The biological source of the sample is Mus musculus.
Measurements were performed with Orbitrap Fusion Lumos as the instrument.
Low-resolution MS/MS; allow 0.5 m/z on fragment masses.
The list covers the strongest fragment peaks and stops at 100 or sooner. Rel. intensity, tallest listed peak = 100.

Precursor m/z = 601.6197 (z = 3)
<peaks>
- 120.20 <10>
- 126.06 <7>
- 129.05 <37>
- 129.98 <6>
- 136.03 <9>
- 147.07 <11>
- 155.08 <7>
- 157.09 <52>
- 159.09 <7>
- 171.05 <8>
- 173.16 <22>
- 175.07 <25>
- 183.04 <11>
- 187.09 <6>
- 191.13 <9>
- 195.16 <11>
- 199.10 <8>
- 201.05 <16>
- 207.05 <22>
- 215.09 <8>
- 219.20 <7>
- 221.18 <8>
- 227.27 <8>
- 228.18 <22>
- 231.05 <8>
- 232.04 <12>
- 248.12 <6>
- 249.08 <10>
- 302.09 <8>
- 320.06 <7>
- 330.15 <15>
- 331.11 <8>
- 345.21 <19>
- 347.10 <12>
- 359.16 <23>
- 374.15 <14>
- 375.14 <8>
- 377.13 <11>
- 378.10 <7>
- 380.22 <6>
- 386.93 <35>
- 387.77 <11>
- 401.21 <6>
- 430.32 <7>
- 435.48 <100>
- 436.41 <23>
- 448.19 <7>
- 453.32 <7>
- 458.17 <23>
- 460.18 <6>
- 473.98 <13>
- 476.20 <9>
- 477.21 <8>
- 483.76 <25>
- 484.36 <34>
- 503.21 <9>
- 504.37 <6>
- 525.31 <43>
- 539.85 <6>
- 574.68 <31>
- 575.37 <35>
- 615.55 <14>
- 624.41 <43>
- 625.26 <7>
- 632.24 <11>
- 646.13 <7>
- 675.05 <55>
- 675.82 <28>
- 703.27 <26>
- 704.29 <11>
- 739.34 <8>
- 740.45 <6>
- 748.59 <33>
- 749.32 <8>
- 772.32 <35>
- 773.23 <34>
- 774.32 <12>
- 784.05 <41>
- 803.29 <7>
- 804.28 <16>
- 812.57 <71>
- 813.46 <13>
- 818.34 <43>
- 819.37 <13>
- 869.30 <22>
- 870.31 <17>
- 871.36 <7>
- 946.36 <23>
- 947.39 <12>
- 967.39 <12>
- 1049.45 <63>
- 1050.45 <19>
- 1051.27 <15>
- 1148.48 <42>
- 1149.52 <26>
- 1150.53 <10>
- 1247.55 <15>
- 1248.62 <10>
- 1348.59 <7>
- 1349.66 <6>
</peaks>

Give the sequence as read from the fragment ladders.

Since the precursor at m/z 601.6197 has charge 3+, its neutral mass is 1801.837 Da.

y series, read from the C-terminus, beginning at water plus a proton (19.018):
y1 175.07: +156.05 = R
y3 374.15: +199.08 = a gap that could be A + K/Q
y4 503.21: +129.06 = E
y5 632.24: +129.03 = E
y6 703.27: +71.03 = A
y7 818.34: +115.07 = D
y8 946.36: +128.02 = K/Q
y9 1049.45: +103.09 = C
y10 1148.48: +99.03 = V
y11 1247.55: +99.07 = V
Gap from the last y ion to MH+: 555.29 = an open gap

The b ions, taken from the N-terminus, build up from a proton (1.007):
b(n) 157.09: +156.08 = a gap that could be R, or G + V
b(n) 228.18: +71.09 = A

The complement of y 1247.55 lies 328.12 from b 228.18: an open gap

These steps get as far as <gap 156.08>A<gap 328.12>VVC(K/Q)DAEE<gap 199.08>R, leaving the gaps open.

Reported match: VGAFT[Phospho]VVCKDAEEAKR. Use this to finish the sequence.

The gap of 156.08 is VG, calculated 156.090.
The gap of 328.12 is FT[Phospho], calculated 328.082.
The gap of 199.08 is AK, calculated 199.132.
Calculated mass 1801.843 Da; observed 1801.837 Da.

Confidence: good
What each peak is: 129.05 is a2, 157.09 is b2, 175.07 is y1, 228.18 is b3, 374.15 is y3, 380.22 is b8-98^2, 458.17 is b5-98, 473.98 is y8^2, 484.36 is b9-18^2, 503.21 is y4, 525.31 is y9^2, 574.68 is y10^2, 624.41 is y11^2, 632.24 is y5, 703.27 is y6, 704.29 is y6+i, 739.34 is y13-98^2, 803.29 is y15-98^2, 818.34 is y7, 819.37 is y7+i, 946.36 is y8, 947.39 is y8+i, 967.39 is b9-18, 1049.45 is y9, 1050.45 is y9+i, 1148.48 is y10, 1149.52 is y10+i, 1247.55 is y11, 1248.62 is y11+i